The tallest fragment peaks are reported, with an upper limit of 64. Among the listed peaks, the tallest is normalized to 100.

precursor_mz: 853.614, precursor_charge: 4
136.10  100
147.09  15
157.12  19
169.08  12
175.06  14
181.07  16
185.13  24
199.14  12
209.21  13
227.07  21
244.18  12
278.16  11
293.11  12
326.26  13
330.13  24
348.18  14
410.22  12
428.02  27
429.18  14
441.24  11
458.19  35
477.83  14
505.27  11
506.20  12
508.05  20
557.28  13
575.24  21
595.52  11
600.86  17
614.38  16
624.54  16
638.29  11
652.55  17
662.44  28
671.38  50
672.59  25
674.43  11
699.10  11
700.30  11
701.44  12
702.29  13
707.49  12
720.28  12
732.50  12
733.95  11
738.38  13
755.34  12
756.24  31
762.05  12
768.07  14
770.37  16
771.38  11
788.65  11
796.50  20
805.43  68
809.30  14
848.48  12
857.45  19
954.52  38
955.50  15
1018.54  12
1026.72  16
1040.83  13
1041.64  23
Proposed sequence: not identified

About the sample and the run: Organism of origin: Mus musculus. The mass spectrometer was Orbitrap Fusion Lumos. Low-resolution MS/MS; allow 0.5 m/z on fragment masses.